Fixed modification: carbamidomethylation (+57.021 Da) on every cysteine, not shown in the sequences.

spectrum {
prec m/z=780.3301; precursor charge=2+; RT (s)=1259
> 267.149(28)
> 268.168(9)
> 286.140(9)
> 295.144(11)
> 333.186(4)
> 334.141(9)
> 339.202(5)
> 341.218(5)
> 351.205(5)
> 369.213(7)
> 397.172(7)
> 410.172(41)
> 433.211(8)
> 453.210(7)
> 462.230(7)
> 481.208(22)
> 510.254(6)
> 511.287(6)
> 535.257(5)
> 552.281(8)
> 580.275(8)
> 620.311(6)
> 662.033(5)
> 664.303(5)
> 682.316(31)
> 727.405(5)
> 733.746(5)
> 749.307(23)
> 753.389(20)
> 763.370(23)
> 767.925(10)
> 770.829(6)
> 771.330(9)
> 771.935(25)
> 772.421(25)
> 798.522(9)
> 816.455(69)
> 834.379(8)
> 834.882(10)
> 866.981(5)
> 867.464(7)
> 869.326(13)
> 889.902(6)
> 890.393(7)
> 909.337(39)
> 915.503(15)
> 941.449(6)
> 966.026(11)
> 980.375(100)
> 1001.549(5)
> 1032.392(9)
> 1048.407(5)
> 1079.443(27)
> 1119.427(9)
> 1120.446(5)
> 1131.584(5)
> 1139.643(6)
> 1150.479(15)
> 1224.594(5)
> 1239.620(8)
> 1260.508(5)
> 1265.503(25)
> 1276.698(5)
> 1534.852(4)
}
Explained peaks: [(267.149, "a2"), (286.140, "int. DAV"), (295.144, "b2"), (333.186, "y3"), (334.141, "int. FDA"), (410.172, "b3"), (433.211, "int. FDAV"), (453.210, "a4"), (462.230, "y4"), (481.208, "b4"), (552.281, "a5"), (580.275, "b5"), (749.307, "y7"), (909.337, "y8"), (980.375, "y9"), (1079.443, "y10"), (1150.479, "y11"), (1265.503, "y12")]
Peptide matches:
  FFDAVACGDDESAR, probability 0.90
Chemical formula: C65H94N18O25S
Mass error: +6.3 ppm
Share of listed intensity explained: 46%
Cleavages seen: 8 of 13
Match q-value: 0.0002
Protein: Uncharacterized protein (MXAN_7129, Q1CWI1)
Precursor neutral mass: 1558.646 Da

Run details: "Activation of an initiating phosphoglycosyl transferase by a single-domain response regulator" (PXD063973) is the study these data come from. The sample under study is from Myxococcus xanthus DK 1622. The sample: strain: DK1622 background; material: cells. Enzyme: trypsin. Instrument: Orbitrap Exploris 480; fragmentation: HCD.